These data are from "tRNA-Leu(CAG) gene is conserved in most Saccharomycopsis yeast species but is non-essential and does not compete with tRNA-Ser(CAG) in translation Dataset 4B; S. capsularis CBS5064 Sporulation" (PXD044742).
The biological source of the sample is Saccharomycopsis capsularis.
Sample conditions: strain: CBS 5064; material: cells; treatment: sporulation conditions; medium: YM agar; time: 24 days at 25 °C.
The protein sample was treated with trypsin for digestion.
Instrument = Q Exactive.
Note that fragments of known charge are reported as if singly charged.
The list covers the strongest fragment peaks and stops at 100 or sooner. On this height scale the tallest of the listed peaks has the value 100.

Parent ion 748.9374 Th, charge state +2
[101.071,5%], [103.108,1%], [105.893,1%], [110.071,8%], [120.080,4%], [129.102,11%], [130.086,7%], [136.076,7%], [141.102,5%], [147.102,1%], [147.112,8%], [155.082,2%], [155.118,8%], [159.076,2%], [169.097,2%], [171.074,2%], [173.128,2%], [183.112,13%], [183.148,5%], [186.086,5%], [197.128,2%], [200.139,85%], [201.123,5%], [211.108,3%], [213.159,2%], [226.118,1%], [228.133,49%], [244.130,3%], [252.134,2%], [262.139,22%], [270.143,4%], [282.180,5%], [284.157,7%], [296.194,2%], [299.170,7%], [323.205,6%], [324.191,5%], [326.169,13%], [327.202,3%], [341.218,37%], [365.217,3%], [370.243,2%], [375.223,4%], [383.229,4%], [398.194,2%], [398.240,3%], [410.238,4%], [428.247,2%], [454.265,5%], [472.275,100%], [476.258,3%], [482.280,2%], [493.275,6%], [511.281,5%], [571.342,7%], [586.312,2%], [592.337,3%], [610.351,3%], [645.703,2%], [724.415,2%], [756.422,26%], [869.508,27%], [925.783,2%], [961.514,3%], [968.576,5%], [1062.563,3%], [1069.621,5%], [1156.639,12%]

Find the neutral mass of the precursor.
Neutral mass: 1495.860 Da; formula: (m/z − 1.00728) × 2.

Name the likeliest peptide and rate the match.
NLLSTVIGQVPLDK
How sure: near certain, 99%

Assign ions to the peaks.
Q immonium = 101.071 | y1-H2O = 129.102 | y1-NH3 = 130.086 | y1 = 147.112 | internal-LS-CO = 173.128 | internal-LS-H2O = 183.112 | internal-GQ = 186.086 | internal-VP = 197.128 | a2 = 200.139 | internal-LS = 201.123 | b2-NH3 = 211.108 | internal-VI = 213.159 | b2 = 228.133 | y2-H2O = 244.130 | y2 = 262.139 | internal-IGQ = 299.170 | b3-H2O = 323.205 | b3-NH3 = 324.191 | internal-PLD = 326.169 | b3 = 341.218 | y3 = 375.223 | internal-VIGQ = 398.240 | b4-H2O = 410.238 | b4 = 428.247 | y4-H2O = 454.265 | y4 = 472.275 | b5-H2O = 511.281 | y5 = 571.342 | b6-H2O = 610.351 | b7-NH3 = 724.415 | y7 = 756.422 | y8 = 869.508 | y9 = 968.576 | y10 = 1069.621

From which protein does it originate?
Clathrin heavy chain (DASC09_028670, A0AAV5QLW8, Saccharomycopsis crataegensis), residues 843 to 856.